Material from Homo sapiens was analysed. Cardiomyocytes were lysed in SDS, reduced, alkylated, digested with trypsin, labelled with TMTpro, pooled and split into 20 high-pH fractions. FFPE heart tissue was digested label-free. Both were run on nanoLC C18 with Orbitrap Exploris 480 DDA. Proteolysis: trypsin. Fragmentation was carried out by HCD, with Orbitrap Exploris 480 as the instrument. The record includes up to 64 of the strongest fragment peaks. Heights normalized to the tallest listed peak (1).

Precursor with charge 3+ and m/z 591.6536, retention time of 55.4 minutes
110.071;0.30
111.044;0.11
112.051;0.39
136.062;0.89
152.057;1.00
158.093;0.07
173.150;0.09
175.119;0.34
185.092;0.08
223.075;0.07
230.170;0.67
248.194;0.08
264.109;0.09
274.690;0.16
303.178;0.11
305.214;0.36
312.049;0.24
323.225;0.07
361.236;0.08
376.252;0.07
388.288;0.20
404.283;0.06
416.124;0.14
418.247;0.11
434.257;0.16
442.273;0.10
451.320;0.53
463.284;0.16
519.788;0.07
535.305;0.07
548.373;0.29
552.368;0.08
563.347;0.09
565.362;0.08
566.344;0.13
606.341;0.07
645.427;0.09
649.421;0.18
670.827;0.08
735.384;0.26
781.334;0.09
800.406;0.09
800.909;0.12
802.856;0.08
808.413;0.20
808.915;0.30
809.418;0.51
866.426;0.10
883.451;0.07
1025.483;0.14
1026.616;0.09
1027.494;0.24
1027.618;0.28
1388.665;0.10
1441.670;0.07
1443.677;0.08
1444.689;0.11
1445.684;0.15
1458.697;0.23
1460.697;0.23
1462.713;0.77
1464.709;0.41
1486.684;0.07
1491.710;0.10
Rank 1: [+304.2071]-ETAEMADRNK[+304.2071]
ID confidence: 0.90
PTMs: a TMTpro tag on the N-terminus and a TMTpro tag on K10 | Monoisotopic mass: 1771.9384 Da | Mass error: +0.3 ppm | Cleavages seen: 8 of 9 | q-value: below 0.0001 | From protein: Ras-associated and pleckstrin homology domains-containing protein 1 (RAPH1, Q70E73) | Protein positions: 372-381
Interpreted peaks:
m/z 305.214: intact tag
m/z 361.236: y3²⁺
m/z 434.257: b1
m/z 451.320: y1
m/z 519.788: y6²⁺
m/z 535.305: b2
m/z 565.362: y2
m/z 606.341: b3
m/z 735.384: b4
m/z 866.426: b5